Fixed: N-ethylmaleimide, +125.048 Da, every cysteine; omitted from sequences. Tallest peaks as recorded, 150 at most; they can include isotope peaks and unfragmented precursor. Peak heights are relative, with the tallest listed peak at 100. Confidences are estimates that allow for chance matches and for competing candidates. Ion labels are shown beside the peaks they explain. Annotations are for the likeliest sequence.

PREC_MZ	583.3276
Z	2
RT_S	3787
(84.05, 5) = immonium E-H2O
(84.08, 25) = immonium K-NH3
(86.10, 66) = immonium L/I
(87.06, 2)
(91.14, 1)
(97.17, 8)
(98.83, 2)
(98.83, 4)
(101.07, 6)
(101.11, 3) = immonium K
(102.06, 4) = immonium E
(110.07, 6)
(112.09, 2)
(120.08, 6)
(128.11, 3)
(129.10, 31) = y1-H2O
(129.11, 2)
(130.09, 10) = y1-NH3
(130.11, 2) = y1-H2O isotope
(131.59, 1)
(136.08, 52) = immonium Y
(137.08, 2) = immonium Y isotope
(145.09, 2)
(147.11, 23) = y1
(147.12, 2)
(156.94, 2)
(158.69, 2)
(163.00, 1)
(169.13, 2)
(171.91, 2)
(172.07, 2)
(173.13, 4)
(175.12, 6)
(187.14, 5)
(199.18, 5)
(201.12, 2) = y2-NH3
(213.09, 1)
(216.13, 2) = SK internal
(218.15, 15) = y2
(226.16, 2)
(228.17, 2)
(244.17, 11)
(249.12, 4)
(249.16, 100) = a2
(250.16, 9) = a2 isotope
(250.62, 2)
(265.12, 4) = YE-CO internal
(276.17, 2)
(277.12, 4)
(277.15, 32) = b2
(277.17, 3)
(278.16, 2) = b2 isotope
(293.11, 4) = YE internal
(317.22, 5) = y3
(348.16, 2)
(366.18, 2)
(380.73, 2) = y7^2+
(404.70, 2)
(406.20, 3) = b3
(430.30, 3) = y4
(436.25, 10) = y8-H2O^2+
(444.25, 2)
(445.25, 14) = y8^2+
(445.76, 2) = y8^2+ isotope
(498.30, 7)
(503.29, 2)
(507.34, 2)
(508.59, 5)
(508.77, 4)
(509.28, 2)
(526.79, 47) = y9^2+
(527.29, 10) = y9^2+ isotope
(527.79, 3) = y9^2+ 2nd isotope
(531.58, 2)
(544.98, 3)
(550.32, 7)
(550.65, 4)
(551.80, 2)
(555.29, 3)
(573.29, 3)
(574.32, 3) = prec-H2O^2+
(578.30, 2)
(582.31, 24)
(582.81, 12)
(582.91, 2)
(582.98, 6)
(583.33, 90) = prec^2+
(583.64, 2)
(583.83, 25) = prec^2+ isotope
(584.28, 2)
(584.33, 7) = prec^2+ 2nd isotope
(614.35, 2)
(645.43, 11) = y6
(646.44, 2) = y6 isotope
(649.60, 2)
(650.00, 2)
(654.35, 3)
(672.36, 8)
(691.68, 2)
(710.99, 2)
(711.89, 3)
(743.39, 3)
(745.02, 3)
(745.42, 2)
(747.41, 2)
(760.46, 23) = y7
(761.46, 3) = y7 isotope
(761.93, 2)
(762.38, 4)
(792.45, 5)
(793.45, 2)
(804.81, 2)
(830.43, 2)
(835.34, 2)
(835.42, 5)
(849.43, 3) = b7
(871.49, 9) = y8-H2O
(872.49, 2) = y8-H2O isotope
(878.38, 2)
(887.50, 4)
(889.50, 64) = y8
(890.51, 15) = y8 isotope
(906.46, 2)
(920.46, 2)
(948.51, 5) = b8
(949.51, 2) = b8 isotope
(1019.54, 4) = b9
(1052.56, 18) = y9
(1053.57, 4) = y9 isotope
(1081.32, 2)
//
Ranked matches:
1. LYEDSKLVAK 0.99
Modified residues: none
Elemental formula: C53H88N12O17
Theoretical neutral mass: 1164.6390 Da
Precursor mass error: +1.4 ppm
Explained intensity: 74%
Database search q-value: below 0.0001
Protein: THO complex subunit 2 (tho2, E2QCS8)
Protein's organism: Drosophila melanogaster
Measured neutral mass: 1164.641 Da
Order not fixed by the main ion series: S5-K6
Likely interfering peptide: FEAALEAERK (2+, m/z 582.31): 277.12 b2, 348.16 b3, 503.29 y4, 745.42 y6, 887.50 y8

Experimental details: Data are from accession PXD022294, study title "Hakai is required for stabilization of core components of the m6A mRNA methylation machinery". Source species: Drosophila melanogaster. Recorded for this sample: strain: S2R+; material: cells; genotype: control knockdown (lacZ dsRNA). enzyme=trypsin. Mass spectrometer Q Exactive Plus, fragmentation HCD.